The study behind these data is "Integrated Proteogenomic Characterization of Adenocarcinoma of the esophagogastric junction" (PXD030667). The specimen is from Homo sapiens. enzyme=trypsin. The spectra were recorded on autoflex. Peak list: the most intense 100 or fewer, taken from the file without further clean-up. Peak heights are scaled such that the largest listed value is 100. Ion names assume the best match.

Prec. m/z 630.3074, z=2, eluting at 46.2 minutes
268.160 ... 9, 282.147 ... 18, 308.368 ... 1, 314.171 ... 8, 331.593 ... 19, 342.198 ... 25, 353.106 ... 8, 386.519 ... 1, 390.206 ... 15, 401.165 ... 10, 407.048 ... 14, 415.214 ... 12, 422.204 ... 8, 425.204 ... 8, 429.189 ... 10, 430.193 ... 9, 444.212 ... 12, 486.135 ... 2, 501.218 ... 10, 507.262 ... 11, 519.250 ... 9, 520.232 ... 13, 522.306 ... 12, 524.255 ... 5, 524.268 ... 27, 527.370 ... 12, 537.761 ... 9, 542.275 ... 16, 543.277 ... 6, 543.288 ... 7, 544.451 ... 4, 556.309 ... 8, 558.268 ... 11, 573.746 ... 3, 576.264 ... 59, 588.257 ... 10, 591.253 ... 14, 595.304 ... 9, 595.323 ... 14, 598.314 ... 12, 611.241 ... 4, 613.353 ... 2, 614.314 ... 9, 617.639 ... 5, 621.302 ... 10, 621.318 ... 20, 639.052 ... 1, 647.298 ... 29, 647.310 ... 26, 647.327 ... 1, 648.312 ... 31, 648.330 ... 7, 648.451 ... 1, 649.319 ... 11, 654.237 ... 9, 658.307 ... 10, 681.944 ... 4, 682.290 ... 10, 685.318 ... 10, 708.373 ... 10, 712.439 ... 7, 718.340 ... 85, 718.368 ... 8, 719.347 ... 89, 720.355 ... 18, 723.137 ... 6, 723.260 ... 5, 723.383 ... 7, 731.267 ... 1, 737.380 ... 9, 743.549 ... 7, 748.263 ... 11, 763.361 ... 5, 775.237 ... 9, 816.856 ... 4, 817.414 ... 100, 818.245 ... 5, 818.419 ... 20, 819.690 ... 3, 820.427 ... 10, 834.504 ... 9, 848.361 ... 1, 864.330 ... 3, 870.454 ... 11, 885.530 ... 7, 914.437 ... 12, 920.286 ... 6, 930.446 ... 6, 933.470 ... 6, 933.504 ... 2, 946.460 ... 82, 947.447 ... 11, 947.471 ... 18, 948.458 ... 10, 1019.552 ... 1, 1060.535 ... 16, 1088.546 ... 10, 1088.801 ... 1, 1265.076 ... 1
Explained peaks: 390.206 is y4, 519.250 is y5 +E, 576.264 is y6 +G, 647.310 is y7 +A, 718.340 is y8 +A, 817.414 is y9 +V, 946.460 is y10 +E, 314.171 is b3 +EAI, 542.275 is b5 +EV, 558.268 is y6-H2O, 425.204 is b4-H2O, 524.268 is b5-H2O, 595.304 is b6-H2O, 621.302 is prec-H2O++, 342.198 is int. IEV, 543.277 is b5 iso1, 818.419 is y9 iso1, 947.471 is y10 iso1
Leading candidate: EAIEVAAGESAGR, 99%
PTMs: none
Molecular formula: C51H86N16O21
Explained intensity: 41%
Backbone bonds with an ion: 7 of 12
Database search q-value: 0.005
Order taken from the database: E1-I3, S10-R13